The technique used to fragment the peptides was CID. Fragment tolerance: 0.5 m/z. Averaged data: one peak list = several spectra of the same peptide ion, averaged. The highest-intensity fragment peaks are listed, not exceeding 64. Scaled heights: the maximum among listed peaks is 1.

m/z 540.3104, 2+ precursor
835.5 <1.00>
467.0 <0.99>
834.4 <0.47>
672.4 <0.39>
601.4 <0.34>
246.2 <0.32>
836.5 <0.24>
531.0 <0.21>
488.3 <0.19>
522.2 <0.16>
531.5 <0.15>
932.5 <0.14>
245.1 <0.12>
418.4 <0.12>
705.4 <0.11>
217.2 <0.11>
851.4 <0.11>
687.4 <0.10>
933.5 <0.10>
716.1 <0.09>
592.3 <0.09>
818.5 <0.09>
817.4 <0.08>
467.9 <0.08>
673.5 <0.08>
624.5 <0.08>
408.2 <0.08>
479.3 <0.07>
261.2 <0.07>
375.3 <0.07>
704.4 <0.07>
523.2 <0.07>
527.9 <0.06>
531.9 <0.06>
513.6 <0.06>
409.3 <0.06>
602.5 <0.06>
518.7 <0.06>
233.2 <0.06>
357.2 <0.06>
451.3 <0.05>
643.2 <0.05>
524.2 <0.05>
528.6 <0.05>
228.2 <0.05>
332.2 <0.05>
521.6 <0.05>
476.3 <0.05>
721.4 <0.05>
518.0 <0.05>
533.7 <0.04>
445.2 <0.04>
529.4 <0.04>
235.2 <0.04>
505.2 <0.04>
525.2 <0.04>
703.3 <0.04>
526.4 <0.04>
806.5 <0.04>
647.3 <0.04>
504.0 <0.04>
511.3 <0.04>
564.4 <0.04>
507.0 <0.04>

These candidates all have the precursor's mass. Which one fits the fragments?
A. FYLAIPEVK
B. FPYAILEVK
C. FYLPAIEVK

Best fit: B
Matched b and y ion counts: 7 for A, 15 for B and 11 for C.

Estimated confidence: 0.99
Labelled peaks: 217.2 [a2]; 228.2 [y2-H2O]; 245.1 [b2]; 246.2 [y2]; 357.2 [y3-H2O]; 375.3 [y3]; 408.2 [b3]; 418.4 [y7^2]; 467.0 [y8^2]; 479.3 [b4]; 488.3 [y4]; 531.5 [precursor-H2O^2]; 592.3 [b5]; 601.4 [y5]; 602.5 [y5 iso1]; 672.4 [y6]; 673.5 [y6 iso1]; 687.4 [b6-H2O]; 705.4 [b6]; 817.4 [y7-H2O or b7-NH3]; 818.5 [y7-NH3]; 834.4 [b7]; 835.5 [y7]; 836.5 [y7 iso1]; 932.5 [y8]